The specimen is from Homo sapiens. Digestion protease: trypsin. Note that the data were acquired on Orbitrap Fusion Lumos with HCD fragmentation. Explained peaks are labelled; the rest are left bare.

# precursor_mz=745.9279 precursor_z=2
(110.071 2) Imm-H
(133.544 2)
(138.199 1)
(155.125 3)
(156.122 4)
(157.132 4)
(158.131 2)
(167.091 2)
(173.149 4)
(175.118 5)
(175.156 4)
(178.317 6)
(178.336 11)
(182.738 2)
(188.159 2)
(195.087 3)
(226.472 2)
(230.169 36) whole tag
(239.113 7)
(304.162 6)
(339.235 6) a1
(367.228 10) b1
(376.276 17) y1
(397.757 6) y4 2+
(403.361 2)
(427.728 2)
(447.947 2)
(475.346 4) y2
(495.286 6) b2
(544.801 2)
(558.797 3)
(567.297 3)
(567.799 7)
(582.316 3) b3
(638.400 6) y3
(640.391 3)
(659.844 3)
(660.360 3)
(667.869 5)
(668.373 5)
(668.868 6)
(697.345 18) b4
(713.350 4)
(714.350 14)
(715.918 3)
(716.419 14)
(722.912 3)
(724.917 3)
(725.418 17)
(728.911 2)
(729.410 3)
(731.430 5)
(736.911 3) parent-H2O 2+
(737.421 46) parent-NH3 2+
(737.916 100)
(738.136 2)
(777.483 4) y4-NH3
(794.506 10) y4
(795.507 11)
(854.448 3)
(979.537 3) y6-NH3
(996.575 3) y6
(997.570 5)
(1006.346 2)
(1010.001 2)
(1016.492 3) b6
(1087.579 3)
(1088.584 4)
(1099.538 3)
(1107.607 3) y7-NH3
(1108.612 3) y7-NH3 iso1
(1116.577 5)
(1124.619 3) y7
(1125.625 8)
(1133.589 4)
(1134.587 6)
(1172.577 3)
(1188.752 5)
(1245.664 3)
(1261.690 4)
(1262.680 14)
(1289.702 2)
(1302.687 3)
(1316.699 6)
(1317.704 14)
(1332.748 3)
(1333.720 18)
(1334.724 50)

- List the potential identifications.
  {"(tmt)-HQSDRYVK(tmt)": "99%"}

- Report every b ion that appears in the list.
  b1, b2, b3, b4 and b6.